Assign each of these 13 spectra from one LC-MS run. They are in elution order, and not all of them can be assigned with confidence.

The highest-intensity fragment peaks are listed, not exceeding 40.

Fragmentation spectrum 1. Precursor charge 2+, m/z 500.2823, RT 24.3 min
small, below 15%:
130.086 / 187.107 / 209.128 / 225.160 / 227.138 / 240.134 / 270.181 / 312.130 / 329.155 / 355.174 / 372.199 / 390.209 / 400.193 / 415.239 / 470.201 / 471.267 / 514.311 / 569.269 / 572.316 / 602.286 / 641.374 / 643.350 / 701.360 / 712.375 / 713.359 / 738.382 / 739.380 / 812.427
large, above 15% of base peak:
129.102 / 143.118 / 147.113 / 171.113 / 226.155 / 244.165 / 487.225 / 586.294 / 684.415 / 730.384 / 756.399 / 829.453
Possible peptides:
  GIVSAGRDPK	99%
Chemical formula: C42H74N14O14; Bond coverage: 7 of 9; Taxon: Treponema denticola; Observed mass: 998.550 Da; Order not fixed by the main ion series: G1-I2, G6-R7
Identified fragments: 147.11 y1 | 244.17 y2 | 572.32 y5 | 643.35 y6 | 730.38 y7 | 829.45 y8 | 171.11 b2 | 270.18 b3 | 641.37 b7 | 756.40 b8 | 129.10 y1-18 | 130.09 y1-17 | 226.16 y2-18 | 227.14 y2-17 | 712.38 y7-18 | 713.36 y7-17 | 812.43 y8-17 | 738.38 b8-18 | 739.38 b8-17 | 143.12 a2 | 187.11 int(VS) | 329.16 int(GRD) | 372.20 int(SAGR) | 400.19 int(AGRD)

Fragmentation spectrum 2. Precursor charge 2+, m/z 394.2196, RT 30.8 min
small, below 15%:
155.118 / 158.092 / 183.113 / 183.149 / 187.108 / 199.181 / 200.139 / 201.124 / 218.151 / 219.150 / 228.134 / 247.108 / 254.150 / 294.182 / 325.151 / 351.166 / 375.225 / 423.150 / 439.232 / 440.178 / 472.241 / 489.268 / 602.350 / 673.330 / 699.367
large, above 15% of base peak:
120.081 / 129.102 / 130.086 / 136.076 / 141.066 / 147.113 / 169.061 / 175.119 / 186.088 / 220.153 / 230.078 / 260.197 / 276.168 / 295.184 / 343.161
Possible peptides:
  ANLNDLK	99%
Chemical formula: C33H58N10O12; Bond coverage: 5 of 6; Taxon: Treponema denticola; Observed mass: 786.425 Da; Order not fixed by the main ion series: A1-N2
Identified fragments: 147.11 y1 | 260.20 y2 | 375.23 y3 | 489.27 y4 | 602.35 y5 | 186.09 b2 | 129.10 y1-18 | 130.09 y1-17 | 472.24 y4-17 | 699.37 y6-17 | 169.06 b2-17 | 158.09 a2 | 343.16 int(LND)

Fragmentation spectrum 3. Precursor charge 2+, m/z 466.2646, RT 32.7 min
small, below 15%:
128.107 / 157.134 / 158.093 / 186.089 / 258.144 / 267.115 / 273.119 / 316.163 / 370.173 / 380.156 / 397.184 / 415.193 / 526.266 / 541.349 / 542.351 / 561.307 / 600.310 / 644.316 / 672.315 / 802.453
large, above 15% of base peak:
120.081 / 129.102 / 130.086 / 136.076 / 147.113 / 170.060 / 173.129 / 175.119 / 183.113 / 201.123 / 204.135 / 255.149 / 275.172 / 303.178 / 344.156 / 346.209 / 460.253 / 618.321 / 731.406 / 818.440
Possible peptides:
  ISLGTNAAGK	99%
Chemical formula: C39H70N12O14; Bond coverage: 8 of 9; Taxon: Treponema denticola; Observed mass: 930.515 Da; Order not fixed by the main ion series: G4-T5
Identified fragments: 147.11 y1 | 204.14 y2 | 275.17 y3 | 346.21 y4 | 460.25 y5 | 618.32 y7 | 731.41 y8 | 818.44 y9 | 201.12 b2 | 129.10 y1-18 | 130.09 y1-17 | 258.14 y3-17 | 600.31 y7-18 | 183.11 b2-18 | 173.13 a2 | 158.09 int(NA-28) | 186.09 int(NA) | 273.12 int(GTN) | 344.16 int(GTNA)

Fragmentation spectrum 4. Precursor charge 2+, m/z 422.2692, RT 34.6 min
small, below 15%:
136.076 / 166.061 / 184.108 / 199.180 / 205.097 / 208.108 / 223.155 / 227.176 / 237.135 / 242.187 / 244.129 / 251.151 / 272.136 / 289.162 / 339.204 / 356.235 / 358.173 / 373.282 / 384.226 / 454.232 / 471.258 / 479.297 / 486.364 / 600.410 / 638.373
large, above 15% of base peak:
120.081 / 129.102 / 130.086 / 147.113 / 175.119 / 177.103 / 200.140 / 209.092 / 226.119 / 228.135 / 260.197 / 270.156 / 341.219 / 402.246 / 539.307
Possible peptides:
  DKNLLLK	50%
  DKNIIIK	50%
The sequence fits with Ile and with Leu.
Observed mass: 842.524 Da
Identified fragments, taking the likeliest candidate: 147.11 y1 | 260.20 y2 | 373.28 y3 | 486.36 y4 | 600.41 y5 | 244.13 b2 | 358.17 b3 | 471.26 b4 | 129.10 y1-18 | 130.09 y1-17 | 242.19 y2-18 | 226.12 b2-18 | 454.23 b4-17 | 341.22 int(NLL)

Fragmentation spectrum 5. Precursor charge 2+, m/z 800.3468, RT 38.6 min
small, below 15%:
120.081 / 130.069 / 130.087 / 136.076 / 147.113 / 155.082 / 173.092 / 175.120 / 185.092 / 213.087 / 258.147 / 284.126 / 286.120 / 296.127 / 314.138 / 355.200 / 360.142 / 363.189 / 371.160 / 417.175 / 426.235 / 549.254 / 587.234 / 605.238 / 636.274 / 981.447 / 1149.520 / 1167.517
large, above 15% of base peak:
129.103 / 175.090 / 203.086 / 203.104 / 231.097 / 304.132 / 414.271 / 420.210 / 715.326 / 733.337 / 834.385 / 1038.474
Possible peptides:
  MATEEGFTPSEGSEK	99%
Chemical formula: C66H102N16O28S; Bond coverage: 11 of 14; Taxon: Treponema denticola; Observed mass: 1598.679 Da; Order not fixed by the main ion series: M1-A2, P9-S10, S13-E14
Identified fragments: 147.11 y1 | 363.19 y3 | 420.21 y4 | 549.25 y5 | 733.34 y7 | 834.39 y8 | 981.45 y9 | 1038.47 y10 | 1167.52 y11 | 203.09 b2 | 304.13 b3 | 129.10 y1-18 | 130.09 y1-17 | 258.15 y2-18 | 715.33 y7-18 | 286.12 b3-18 | 175.09 a2 | 155.08 int(AT-18) | 173.09 int(AT) | 185.09 int(PS) | 203.10 int(TE-28) | 213.09 int(TE-18) | 231.10 int(TE) | 360.14 int(TEE) | 587.23 int(PSEGSE) | 120.08 imm. F

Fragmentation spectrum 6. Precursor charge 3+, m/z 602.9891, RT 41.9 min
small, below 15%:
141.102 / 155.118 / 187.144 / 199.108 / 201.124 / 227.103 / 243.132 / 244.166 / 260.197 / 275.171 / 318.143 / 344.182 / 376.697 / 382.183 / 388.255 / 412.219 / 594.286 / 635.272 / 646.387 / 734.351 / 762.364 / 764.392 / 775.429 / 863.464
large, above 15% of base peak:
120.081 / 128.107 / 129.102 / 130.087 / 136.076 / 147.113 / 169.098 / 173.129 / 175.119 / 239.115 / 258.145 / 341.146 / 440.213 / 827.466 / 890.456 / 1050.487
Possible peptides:
  HTMKNPAVTPENVLQK	90%
Chemical formula: C78H131N23O24S; Bond coverage: 6 of 15; Taxon: Treponema denticola; Observed mass: 1805.945 Da; Order not fixed by the main ion series: H1-T2, M3-T9, P10-N12
Identified fragments: 147.11 y1 | 275.17 y2 | 388.26 y3 | 244.17 y4^2+ | 827.47 y7 | 239.12 b2 | 129.10 y1-18 | 130.09 y1-17 | 258.15 y2-17 | 594.29 b5-18 | 762.36 b7-18 | 382.18 b7-17^2+ | 341.15 int(PEN) | 440.21 int(PENV)

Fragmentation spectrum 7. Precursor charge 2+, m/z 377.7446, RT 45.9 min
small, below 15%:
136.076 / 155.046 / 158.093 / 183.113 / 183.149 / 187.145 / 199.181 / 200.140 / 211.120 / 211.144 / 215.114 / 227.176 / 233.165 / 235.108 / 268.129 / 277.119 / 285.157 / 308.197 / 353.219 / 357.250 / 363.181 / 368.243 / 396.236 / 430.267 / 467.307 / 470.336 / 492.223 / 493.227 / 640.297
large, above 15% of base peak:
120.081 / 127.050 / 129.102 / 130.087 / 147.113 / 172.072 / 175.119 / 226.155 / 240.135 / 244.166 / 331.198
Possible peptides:
  GNILIPK	99%
Chemical formula: C35H63N9O9; Bond coverage: 5 of 6; Taxon: Treponema denticola; Observed mass: 753.475 Da; Order not fixed by the main ion series: G1-N2
Identified fragments: 147.11 y1 | 244.17 y2 | 357.25 y3 | 470.34 y4 | 172.07 b2 | 285.16 b3 | 129.10 y1-18 | 130.09 y1-17 | 226.16 y2-18 | 155.05 b2-17 | 268.13 b3-17

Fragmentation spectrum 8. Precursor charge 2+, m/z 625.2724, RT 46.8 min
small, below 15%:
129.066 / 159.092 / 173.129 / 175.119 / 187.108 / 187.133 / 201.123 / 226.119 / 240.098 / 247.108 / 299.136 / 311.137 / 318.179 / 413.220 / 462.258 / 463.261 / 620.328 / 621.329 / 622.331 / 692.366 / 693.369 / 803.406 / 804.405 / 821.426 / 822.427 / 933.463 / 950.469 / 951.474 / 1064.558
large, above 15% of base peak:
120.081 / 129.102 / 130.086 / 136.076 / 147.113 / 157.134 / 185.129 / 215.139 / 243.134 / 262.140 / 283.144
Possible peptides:
  FYDVEYDGNK	90%
Chemical formula: C57H76N12O20; Bond coverage: 3 of 9; Taxon: Treponema denticola; Observed mass: 1248.530 Da; Order not fixed by the main ion series: F1-Y2, D3-D7, G8-N9
Identified fragments: 147.11 y1 | 318.18 y3 | 311.14 b2 | 129.10 y1-18 | 130.09 y1-17 | 283.14 a2 | 120.08 imm. F | 136.08 imm. Y

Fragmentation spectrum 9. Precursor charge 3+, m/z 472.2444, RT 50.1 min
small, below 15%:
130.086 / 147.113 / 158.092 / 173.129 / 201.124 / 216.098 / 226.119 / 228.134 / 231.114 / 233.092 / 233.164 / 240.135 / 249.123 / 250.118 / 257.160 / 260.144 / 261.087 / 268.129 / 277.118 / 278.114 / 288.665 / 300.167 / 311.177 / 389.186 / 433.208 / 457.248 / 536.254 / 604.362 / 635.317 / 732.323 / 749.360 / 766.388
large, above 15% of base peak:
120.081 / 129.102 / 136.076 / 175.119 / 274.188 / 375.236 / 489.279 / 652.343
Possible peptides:
  MKEFLNYNTVR	98%
Chemical formula: C63H99N17O18S; Bond coverage: 9 of 10; Taxon: Treponema denticola; Observed mass: 1413.711 Da; Order not fixed by the main ion series: M1-K2
Identified fragments: 175.12 y1 | 274.19 y2 | 375.24 y3 | 489.28 y4 | 652.34 y5 | 766.39 y6 | 260.14 b2 | 389.19 b3 | 536.25 b4 | 158.09 y1-17 | 257.16 y2-17 | 635.32 y5-17 | 749.36 y6-17 | 173.13 int(TV-28) | 201.12 int(TV) | 216.10 int(NT) | 228.13 int(LN) | 249.12 int(EF-28) | 250.12 int(NY-28) | 277.12 int(EF) | 278.11 int(NY) | 120.08 imm. F | 136.08 imm. Y

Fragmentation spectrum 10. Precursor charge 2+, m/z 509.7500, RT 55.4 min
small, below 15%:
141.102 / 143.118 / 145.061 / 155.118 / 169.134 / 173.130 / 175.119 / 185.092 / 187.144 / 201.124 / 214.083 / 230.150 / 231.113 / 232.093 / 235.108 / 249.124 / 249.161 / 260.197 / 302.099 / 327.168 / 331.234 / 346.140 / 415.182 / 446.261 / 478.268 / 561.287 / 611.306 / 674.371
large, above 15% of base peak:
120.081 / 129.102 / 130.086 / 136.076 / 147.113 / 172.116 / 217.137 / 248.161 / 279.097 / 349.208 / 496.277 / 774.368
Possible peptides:
  MIYDFTTK	99%
Chemical formula: C47H71N9O14S; Bond coverage: 6 of 7; Taxon: Treponema denticola; Observed mass: 1017.485 Da; Order not fixed by the main ion series: M1-I2
Identified fragments: 147.11 y1 | 248.16 y2 | 349.21 y3 | 496.28 y4 | 611.31 y5 | 774.37 y6 | 129.10 y1-18 | 130.09 y1-17 | 230.15 y2-18 | 478.27 y4-18 | 217.14 a2 | 231.11 int(FT-18) | 249.12 int(FT) | 279.10 int(YD) | 120.08 imm. F | 136.08 imm. Y

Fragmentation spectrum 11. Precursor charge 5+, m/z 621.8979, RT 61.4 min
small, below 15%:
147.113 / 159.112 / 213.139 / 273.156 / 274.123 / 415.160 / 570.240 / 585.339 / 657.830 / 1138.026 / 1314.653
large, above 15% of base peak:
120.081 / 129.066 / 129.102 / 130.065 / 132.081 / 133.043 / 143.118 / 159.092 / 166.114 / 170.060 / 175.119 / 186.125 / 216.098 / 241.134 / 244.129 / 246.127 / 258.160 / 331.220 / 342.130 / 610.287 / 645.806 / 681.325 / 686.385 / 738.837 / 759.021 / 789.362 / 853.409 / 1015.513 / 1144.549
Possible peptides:
  WVC[+57.0215]LSGKPEDLDKTDAAAMSC[+57.0215]INPDRR	90%
Chemical formula: C129H209N39O44S3; Bond coverage: 9 of 26; Taxon: Treponema denticola; Observed mass: 3104.453 Da; Order not fixed by the main ion series: W1-K7, P8-D12, A18-D25
Identified fragments: 175.12 y1 | 331.22 y2 | 166.11 y2^2+ | 610.29 y10^2+ | 645.81 y11^2+ | 681.33 y12^2+ | 738.84 y13^2+ | 789.36 y14^2+ | 853.41 y15^2+ | 1138.03 y20^2+ | 759.02 y20^3+ | 258.16 a2 | 273.16 int(SGK) | 274.12 int(AAM) | 342.13 int(PED) | 570.24 int(PEDLD) | 133.04 imm. C(cam) | 159.09 imm. W
Likely interfering peptide: TNFSVGIEDDVTHTSIK (3+), giving 147.11 y1 | 216.10 b2 | 585.34 y5 | 686.39 y6 | 1144.55 y10 | 1314.65 y12

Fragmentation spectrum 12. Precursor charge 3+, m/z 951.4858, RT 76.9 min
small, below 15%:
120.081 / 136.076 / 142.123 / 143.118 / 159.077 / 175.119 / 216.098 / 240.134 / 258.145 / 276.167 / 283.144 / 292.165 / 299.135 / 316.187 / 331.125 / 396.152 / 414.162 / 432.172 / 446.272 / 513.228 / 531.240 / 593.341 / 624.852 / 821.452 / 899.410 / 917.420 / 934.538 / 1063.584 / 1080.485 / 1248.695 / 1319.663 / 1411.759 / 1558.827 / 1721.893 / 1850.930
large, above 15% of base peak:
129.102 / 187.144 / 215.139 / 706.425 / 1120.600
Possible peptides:
  TITGGTDVEKEYFYKGELDLFGLTR	99%
Chemical formula: C130H198N30O42; Bond coverage: 16 of 24; Taxon: Treponema denticola; Observed mass: 2851.436 Da; Order not fixed by the main ion series: T1-I2, G4-K10, G22-L23
Identified fragments: 175.12 y1 | 276.17 y2 | 446.27 y4 | 593.34 y5 | 706.43 y6 | 821.45 y7 | 934.54 y8 | 1063.58 y9 | 1120.60 y10 | 1248.70 y11 | 624.85 y11^2+ | 1411.76 y12 | 1558.83 y13 | 1721.89 y14 | 1850.93 y15 | 1319.66 y23^2+ | 215.14 b2 | 316.19 b3 | 187.14 a2 | 159.08 int(TG) | 216.10 int(TGG) | 240.13 int(EK-18) | 258.15 int(EK) | 292.17 int(YK) | 331.13 int(GGTD) | 120.08 imm. F | 136.08 imm. Y

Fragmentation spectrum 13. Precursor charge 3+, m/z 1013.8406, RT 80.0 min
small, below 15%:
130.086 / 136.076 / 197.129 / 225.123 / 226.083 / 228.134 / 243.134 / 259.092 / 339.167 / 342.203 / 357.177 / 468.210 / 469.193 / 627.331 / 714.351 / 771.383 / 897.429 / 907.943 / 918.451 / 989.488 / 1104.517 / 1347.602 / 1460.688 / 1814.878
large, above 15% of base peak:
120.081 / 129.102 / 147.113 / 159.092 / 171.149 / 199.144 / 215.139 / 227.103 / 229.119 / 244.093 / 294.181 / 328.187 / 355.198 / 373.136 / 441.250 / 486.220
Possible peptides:
  VVEINEELLDAPEKINEDAFGSWFFK	99%
Chemical formula: C141H207N31O44; Bond coverage: 13 of 25; Taxon: Treponema denticola; Observed mass: 3038.500 Da; Order not fixed by the main ion series: I4-A11, P12-K14, N16-E17, G21-S22
Identified fragments: 147.11 y1 | 294.18 y2 | 441.25 y3 | 627.33 y4 | 771.38 y6 | 918.45 y7 | 989.49 y8 | 1104.52 y9 | 1347.60 y11 | 1460.69 y12 | 1814.88 y15 | 907.94 y15^2+ | 199.14 b2 | 328.19 b3 | 129.10 y1-18 | 130.09 y1-17 | 171.15 a2 | 215.14 int(EI-28) | 225.12 int(EI-18) | 226.08 int(NE-18) | 227.10 int(PE) | 228.13 int(IN) | 229.12 int(VE) | 243.13 int(EI) | 244.09 int(NE) | 259.09 int(EE) | 339.17 int(EIN-18) | 342.20 int(VEI) | 355.20 int(PEK) | 357.18 int(EIN) | 373.14 int(NEE) | 486.22 int(EINE) | 120.08 imm. F | 159.09 imm. W

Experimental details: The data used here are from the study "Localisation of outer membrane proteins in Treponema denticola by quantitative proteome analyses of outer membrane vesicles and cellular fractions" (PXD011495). Biological source: Treponema denticola ATCC 35405. Sample conditions: strain: ATCC 35405. Digestion of the proteins employed trypsin. Instrument = Q Exactive; fragmentation = HCD.